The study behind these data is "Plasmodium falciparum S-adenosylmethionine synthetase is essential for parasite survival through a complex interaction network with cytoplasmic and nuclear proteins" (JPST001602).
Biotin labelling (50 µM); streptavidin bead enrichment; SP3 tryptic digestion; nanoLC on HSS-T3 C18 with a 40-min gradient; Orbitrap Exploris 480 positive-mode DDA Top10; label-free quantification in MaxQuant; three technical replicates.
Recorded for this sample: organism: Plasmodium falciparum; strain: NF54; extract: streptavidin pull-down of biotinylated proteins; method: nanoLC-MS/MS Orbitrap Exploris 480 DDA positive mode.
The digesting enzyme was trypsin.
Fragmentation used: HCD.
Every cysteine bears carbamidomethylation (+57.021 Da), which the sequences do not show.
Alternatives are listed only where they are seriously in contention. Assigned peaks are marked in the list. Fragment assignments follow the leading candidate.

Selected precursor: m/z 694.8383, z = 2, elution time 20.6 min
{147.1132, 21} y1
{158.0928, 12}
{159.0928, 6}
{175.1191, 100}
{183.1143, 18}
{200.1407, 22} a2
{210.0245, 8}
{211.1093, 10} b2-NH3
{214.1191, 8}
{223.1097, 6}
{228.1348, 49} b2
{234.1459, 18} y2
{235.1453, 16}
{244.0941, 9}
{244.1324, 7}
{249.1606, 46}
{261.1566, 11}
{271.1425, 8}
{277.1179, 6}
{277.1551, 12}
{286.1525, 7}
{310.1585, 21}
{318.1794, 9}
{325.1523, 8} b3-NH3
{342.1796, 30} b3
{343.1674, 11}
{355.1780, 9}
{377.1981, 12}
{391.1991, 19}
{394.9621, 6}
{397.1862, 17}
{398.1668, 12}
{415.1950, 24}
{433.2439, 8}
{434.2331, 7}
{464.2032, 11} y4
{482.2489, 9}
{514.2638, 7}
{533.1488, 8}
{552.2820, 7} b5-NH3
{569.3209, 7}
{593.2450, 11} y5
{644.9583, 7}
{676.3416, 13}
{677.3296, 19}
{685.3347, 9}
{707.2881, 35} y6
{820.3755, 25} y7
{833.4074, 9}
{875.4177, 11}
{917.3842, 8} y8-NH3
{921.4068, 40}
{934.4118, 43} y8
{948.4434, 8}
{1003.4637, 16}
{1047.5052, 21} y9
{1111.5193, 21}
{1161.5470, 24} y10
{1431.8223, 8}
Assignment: LNNLNINEDDSK
P(correct): 99%
Modified residues: none
Intensity explained: 35%
Backbone bonds with an ion: 9 of 11
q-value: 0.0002
Measured neutral mass: 1387.662 Da
Order not shown by the fragments: L1-N2